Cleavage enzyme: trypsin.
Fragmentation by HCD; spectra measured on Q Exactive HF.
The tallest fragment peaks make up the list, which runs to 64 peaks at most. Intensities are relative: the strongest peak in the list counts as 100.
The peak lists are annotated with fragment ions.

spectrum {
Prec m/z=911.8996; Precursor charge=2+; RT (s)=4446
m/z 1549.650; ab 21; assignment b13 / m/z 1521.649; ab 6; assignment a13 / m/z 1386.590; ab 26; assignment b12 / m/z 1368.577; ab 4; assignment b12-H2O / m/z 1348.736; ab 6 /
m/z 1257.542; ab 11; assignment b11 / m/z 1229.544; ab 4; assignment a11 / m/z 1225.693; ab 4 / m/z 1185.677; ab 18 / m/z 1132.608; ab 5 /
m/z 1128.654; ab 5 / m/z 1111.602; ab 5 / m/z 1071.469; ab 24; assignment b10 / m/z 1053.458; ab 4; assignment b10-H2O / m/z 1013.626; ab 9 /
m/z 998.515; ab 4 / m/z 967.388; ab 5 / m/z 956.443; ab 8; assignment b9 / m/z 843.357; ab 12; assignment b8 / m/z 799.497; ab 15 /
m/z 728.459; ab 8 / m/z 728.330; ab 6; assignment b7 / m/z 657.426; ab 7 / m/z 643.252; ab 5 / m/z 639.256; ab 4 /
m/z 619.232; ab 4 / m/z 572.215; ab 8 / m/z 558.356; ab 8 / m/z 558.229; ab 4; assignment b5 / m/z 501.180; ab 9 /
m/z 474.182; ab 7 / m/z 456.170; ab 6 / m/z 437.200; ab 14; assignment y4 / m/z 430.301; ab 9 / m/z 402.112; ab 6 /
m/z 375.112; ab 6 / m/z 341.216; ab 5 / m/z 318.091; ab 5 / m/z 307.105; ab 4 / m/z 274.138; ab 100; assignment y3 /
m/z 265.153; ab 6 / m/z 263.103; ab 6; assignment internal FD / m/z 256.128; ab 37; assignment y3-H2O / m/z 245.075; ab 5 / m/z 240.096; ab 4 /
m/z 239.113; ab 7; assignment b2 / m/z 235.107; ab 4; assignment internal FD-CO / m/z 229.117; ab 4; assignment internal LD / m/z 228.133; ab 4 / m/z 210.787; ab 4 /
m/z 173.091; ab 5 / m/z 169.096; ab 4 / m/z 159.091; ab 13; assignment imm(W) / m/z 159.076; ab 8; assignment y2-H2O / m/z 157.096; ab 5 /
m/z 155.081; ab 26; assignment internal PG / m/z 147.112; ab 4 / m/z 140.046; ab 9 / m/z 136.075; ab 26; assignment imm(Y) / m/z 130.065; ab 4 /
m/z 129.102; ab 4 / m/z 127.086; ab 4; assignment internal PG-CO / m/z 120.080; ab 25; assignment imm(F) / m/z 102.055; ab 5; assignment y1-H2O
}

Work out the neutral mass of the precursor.
1821.785 Da, calculated as (m/z − 1.00728) × 2.

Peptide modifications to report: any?
No modification to report.

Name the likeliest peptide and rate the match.
THGFDGLDLDWEYPGT
Probability: 99%